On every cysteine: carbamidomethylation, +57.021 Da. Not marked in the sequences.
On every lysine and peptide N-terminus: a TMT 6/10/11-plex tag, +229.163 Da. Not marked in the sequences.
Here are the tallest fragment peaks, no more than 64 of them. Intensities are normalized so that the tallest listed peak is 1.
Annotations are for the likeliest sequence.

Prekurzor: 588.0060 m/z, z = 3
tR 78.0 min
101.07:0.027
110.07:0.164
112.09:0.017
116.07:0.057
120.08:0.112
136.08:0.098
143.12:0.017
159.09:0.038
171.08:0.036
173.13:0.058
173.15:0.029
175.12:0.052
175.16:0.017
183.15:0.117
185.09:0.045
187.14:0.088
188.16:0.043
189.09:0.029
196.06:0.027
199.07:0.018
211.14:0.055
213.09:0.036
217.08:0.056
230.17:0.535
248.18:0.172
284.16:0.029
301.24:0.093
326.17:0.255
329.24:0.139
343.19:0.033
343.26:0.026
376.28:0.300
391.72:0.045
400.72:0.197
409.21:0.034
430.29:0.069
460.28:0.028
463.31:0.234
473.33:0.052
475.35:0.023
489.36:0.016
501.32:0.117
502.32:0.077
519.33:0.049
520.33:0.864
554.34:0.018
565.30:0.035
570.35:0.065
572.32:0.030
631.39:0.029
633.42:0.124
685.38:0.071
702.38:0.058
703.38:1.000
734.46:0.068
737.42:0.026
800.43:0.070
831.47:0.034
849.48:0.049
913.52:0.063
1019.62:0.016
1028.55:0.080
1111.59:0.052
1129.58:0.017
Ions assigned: 376.28 y(1) +K, 463.31 y(2) +S, 520.33 y(3) +G, 633.42 y(4) +L, 734.46 y(5) +T, 849.48 y(6) +D, 329.24 b(1) +V, 430.29 b(2) +T, 501.32 b(3) +A, 703.38 b(5) +SD, 800.43 b(6) +P, 913.52 b(7) +L, 1028.55 b(8) +D, 1129.58 b(9) +T, 502.32 y(3)-H2O, 831.47 y(6)-H2O, 570.35 b(4)-H2O, 685.38 b(5)-H2O, 1111.59 b(9)-H2O, 301.24 a(1), 473.33 a(3), 183.15 PL-CO internal, 185.09 DP-CO internal, 189.09 DT-CO internal, 199.07 DT-H2O internal, 211.14 PL internal, 213.09 DP internal, 217.08 DT internal, 326.17 DPL internal, 230.17 intact tag
Top candidate: VTASDPLDTLGSK (near certain)
PTMs: only the fixed ones | Elemental formula: C71[13C]8H134N16[15N]2O26 | Theoretical neutral mass: 1760.9926 Da | Precursor error: +2.0 ppm | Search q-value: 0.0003 | Source protein: C4a anaphylatoxin (A0ABI7YU38) | Protein positions: 1084-1096 | Organism: Felis catus

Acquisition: Species sampled: Felis catus. Sample details: material: serum. The proteins were cleaved with trypsin. Mass spectrometer: Q Exactive.